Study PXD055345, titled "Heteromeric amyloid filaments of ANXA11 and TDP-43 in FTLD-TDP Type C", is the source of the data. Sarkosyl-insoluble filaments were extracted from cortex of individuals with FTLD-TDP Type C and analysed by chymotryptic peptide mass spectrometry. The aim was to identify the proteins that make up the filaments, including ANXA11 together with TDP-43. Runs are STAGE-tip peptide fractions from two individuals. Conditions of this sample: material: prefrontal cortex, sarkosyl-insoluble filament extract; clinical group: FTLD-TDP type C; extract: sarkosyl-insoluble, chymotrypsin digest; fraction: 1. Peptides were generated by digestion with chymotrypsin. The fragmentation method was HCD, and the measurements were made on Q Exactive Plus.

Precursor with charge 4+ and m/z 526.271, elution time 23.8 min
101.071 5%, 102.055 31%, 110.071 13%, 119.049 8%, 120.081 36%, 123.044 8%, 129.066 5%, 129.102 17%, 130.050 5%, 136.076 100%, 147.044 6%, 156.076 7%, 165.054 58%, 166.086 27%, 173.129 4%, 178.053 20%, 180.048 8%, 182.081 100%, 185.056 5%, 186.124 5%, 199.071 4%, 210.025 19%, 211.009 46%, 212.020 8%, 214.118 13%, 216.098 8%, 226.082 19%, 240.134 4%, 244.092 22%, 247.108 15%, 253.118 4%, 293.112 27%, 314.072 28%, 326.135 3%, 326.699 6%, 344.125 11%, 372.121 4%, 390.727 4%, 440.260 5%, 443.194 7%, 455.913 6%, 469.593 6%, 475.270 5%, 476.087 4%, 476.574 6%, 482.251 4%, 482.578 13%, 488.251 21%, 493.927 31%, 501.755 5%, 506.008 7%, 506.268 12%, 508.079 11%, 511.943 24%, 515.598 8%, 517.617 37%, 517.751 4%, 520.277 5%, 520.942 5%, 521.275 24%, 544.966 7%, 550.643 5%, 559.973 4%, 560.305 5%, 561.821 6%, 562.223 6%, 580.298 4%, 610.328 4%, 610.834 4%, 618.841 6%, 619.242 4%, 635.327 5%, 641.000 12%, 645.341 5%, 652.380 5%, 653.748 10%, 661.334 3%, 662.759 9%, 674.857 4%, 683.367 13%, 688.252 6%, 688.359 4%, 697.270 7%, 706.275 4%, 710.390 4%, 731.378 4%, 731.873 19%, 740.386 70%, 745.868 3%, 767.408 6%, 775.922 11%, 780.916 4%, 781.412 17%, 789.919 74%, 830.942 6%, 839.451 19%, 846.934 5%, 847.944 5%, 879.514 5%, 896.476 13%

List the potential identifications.
[-17.0265]-QKRQKQVKDNENVVNEY
Certainty: almost certain

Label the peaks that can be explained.
immonium Q at 101.071, immonium E at 102.055, immonium Y at 136.076, y1 at 182.081, internal NV-28 at 186.124, internal NV at 214.118, internal NE-28 at 216.098, internal NE-18 at 226.082, b2 at 240.134, internal NE at 244.092, y2-18 at 293.112, b5(2+) at 326.699, b6(2+) at 390.727, b7(2+) at 440.260, b11(3+) at 455.913, b12(3+) at 493.927, b14(3+) at 559.973, b14(3+)+i at 560.305, b9(2+) at 561.821, b10-17(2+) at 610.328, b10-17(2+)+i at 610.834, b10(2+) at 618.841, b16(3+) at 641.000, b11-17(2+) at 674.857, b11(2+) at 683.367, b12-18(2+) at 731.378, b12-17(2+) at 731.873, b12(2+) at 740.386, b13-18(2+) at 780.916, b13-17(2+) at 781.412, b13(2+) at 789.919, b14-17(2+) at 830.942, b14(2+) at 839.451, b7 at 879.514, b15(2+) at 896.476

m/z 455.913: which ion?
mz=455.913; ion=b11(3+); description=the first 11 residues (QKRQKQVKDNE), charge 3+

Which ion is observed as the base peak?
Ion immonium Y is the peak at m/z 136.076: the immonium ion of tyrosine.

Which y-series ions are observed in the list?
y1.